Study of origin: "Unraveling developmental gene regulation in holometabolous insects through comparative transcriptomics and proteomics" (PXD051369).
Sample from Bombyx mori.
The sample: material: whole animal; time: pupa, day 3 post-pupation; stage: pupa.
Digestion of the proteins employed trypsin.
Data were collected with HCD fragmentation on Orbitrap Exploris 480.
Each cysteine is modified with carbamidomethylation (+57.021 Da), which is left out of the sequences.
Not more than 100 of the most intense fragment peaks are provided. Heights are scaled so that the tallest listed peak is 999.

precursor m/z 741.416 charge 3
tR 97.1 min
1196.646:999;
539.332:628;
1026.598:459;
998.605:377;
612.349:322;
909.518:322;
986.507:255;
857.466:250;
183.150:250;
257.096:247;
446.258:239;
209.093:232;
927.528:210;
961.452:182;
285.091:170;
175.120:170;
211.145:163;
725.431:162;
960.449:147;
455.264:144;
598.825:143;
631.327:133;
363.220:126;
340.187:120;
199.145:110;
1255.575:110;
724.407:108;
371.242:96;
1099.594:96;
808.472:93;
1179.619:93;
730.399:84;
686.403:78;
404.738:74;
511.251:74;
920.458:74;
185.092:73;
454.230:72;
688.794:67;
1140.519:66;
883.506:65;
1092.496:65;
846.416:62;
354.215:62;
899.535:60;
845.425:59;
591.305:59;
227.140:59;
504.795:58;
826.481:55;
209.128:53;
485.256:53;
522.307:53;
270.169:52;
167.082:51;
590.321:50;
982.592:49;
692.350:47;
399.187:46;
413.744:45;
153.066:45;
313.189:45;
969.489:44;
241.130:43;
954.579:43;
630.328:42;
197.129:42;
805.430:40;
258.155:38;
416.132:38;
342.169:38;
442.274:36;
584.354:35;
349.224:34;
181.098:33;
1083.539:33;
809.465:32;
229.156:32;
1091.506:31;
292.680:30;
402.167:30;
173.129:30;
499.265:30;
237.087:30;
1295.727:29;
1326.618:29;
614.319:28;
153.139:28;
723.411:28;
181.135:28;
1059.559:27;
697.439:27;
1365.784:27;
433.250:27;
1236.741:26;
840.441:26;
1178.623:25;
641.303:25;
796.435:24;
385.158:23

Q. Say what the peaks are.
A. y1 (175.120), y3 (371.242), y4 (442.274), y5 (539.332), y5(2+) (270.169), y6 (686.403), y8 (857.466), y9 (986.507), y10 (1099.594), y11 (1196.646), y11(2+) (598.825), y12 (1295.727), b2 (258.155), b5 (499.265), b6 (612.349), b7 (725.431), b7(2+) (363.220), b8 (826.481), b8(2+) (413.744), b9 (927.528), b10 (1026.598), b12 (1236.741), b13 (1365.784), y3-NH3 (354.215), y5-NH3 (522.307), y8-NH3 (840.441), y9-NH3 (969.489), y11-NH3 (1179.619), b2-NH3 (241.130), b8-H2O (808.472), b8-H2O(2+) (404.738), b9-H2O (909.518), b9-H2O(2+) (455.264), b10-H2O(2+) (504.795), a6 (584.354), a7 (697.439), a9 (899.535), a10 (998.605), internal PL-CO (183.150), internal VP (197.129), internal PL (211.145), internal PLE (340.187), internal PLEN (454.230), internal PLENG (511.251)

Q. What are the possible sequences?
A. TRPGSIITTVPLENGFPAPVR
Confidence: 99%

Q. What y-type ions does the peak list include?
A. y1, y3, y4, y5, y6, y8, y9, y10, y11 and y12.

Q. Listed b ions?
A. b2, b5, b6, b7, b8, b9, b10, b12 and b13.

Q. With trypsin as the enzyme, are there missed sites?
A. No, none.